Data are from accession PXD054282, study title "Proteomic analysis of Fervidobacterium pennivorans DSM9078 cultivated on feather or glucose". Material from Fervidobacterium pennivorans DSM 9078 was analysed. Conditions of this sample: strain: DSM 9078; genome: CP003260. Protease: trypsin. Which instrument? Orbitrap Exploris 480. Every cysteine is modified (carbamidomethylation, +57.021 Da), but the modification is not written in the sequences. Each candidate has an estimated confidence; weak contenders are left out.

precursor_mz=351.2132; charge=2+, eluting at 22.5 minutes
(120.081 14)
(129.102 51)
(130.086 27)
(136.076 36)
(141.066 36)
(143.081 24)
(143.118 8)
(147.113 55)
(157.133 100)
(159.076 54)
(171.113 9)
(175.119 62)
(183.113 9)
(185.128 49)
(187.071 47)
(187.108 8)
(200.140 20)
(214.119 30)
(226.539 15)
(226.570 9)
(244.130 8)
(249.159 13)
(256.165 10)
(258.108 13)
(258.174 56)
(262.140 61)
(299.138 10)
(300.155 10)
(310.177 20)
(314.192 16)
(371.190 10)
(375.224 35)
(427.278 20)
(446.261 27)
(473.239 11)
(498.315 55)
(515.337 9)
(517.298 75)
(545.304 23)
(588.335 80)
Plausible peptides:
1. LAAALDK - 50%
2. LAAAIDK - 50%
The sequence fits with Ile and with Leu.
Measured neutral mass: 700.412 Da
Matched peaks, taking the likeliest candidate: y1-H2O at 129.102, y1-NH3 at 130.086, internal AA at 143.081, y1 at 147.113, a2 at 157.133, b2 at 185.128, internal AAA at 214.119, y2-H2O at 244.130, b3 at 256.165, y2 at 262.140, internal ALD at 300.155, internal AALD at 371.190, y3 at 375.224, y4 at 446.261, y5 at 517.298, y6 at 588.335